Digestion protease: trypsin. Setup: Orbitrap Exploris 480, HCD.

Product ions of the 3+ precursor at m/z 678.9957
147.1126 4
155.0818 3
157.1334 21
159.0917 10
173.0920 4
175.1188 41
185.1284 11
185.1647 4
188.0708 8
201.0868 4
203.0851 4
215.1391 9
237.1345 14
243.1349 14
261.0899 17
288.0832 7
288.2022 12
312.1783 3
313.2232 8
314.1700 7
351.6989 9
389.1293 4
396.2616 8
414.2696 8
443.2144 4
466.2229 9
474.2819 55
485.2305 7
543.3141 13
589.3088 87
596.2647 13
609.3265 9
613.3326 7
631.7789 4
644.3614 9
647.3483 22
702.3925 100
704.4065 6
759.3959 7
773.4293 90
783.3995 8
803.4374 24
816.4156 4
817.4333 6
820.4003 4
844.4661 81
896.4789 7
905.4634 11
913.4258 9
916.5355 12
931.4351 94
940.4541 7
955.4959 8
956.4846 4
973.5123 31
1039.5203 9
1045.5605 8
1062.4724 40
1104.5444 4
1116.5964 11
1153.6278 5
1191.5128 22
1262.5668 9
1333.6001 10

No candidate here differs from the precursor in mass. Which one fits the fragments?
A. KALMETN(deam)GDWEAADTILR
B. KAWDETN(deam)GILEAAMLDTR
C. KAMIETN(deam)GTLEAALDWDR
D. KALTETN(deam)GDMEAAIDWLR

Choice D (KALTETN(deam)GDMEAAIDWLR). b and y ions matched: 3 for A, 1 for B, 1 for C and 24 for D.

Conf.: 99%
Marked peaks: {"175.1188": "y1", "288.2022": "y2", "474.2819": "y3", "589.3088": "y4", "702.3925": "y5", "351.6989": "y5(2+)", "773.4293": "y6", "844.4661": "y7", "973.5123": "y8", "1104.5444": "y9", "313.2232": "b3", "414.2696": "b4", "543.3141": "b5", "644.3614": "b6", "759.3959": "b7", "816.4156": "b8", "931.4351": "b9", "466.2229": "b9(2+)", "1062.4724": "b10", "1191.5128": "b11", "596.2647": "b11(2+)", "1262.5668": "b12", "631.7789": "b12(2+)", "1333.6001": "b13", "955.4959": "y8-18", "956.4846": "y8-17", "396.2616": "b4-18", "314.1700": "b6-17(2+)", "913.4258": "b9-18", "157.1334": "AL-28 internal", "173.0920": "EA-28 internal", "185.1284": "AL internal", "201.0868": "EA internal", "215.1391": "LT internal", "261.0899": "ME internal", "288.0832": "N(deam)GD internal", "389.1293": "TN(deam)GD internal", "159.0917": "Imm-W"}